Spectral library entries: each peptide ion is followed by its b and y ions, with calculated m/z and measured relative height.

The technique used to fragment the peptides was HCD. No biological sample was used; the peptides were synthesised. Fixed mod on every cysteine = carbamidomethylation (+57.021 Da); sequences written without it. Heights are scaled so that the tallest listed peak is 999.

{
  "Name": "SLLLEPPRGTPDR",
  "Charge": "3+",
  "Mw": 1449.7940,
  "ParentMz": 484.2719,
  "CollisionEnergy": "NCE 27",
  "x": [175.119, 201.123, 314.207, 448.241, 512.762, 569.304, 625.846],
  "I": [40, 170, 50, 280, 200, 539, 999],
  "assignment": ["y1", "b2", "b3", "y8 2+", "y9 2+", "y10 2+", "y11 2+"]
}

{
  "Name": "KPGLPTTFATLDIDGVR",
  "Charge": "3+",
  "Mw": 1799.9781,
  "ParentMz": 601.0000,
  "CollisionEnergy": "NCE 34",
  "x": [175.119, 226.155, 274.187, 280.164, 283.176, 331.209, 348.208, 394.219, 396.261, 421.742, 446.236, 457.261, 507.785, 559.320, 594.361, 674.347, 695.409, 787.431, 788.422, 842.477, 888.479, 913.514, 959.516, 1014.562, 1106.584, 1242.673],
  "I": [200, 50, 20, 10, 10, 599, 10, 10, 180, 20, 330, 30, 30, 440, 40, 999, 230, 340, 120, 180, 320, 170, 130, 110, 20, 20],
  "assignment": ["y1", "b2", "y2", "y5 2+", "b3", "y3", "b7 2+", "y7 2+", "b4", "b8 2+", "y4", "b9 2+", "b10 2+", "y5", "b6", "y6", "b7", "y7", "y15 2+", "b8", "y8", "b9", "y9", "b10", "y10", "b12"]
}

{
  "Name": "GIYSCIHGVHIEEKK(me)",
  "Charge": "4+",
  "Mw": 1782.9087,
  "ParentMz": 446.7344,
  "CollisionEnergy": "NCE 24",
  "x": [161.128, 171.113, 289.223, 399.229, 455.243, 477.274, 484.254, 538.608, 545.804, 547.309, 602.346, 660.393, 682.361, 725.877, 797.452, 953.541],
  "I": [30, 90, 60, 20, 50, 50, 230, 999, 110, 20, 70, 20, 160, 180, 10, 10],
  "assignment": ["y1", "b2", "y2", "y6 2+", "y11 3+", "y8 2+", "y12 3+", "y13 3+", "y9 2+", "y4", "y10 2+", "y5", "y11 2+", "y12 2+", "y6", "y8"]
}

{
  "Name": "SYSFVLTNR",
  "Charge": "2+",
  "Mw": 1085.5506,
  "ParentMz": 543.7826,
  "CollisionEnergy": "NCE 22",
  "x": [175.119, 251.103, 289.162, 301.685, 338.135, 375.219, 390.210, 418.735, 485.203, 500.267, 503.294, 584.271, 602.362, 697.356, 749.430, 836.462],
  "I": [20, 649, 80, 10, 250, 20, 340, 110, 80, 40, 749, 130, 549, 40, 310, 999],
  "assignment": ["y1", "b2", "y2", "y5 2+", "b3", "y6 2+", "y3", "y7 2+", "b4", "y8 2+", "y4", "b5", "y5", "b6", "y6", "y7"]
}

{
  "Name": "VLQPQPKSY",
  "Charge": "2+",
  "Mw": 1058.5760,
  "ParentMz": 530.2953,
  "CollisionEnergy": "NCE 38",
  "x": [182.081, 213.160, 269.113, 341.218, 360.190, 397.208, 424.219, 494.261, 622.320, 719.372],
  "I": [90, 230, 70, 60, 40, 120, 30, 999, 40, 270],
  "assignment": ["y1", "b2", "y2", "b3", "y6 2+", "y3", "y7 2+", "y4", "y5", "y6"]
}

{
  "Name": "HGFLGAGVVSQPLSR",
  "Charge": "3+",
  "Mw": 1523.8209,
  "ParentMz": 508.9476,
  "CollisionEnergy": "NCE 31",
  "x": [175.119, 195.088, 236.648, 262.151, 292.153, 320.664, 342.156, 370.198, 375.235, 463.248, 472.288, 512.262, 583.299, 600.346, 640.320, 687.378, 739.389, 786.447, 838.457, 885.515, 942.537],
  "I": [50, 40, 100, 40, 60, 70, 50, 40, 40, 30, 999, 140, 150, 190, 829, 879, 749, 430, 90, 20, 20],
  "assignment": ["y1", "b2", "y4 2+", "y2", "b6 2+", "b7 2+", "b3", "b8 2+", "y3", "b10 2+", "y4", "b5", "b6", "y5", "b7", "y6", "b8", "y7", "b9", "y8", "y9"]
}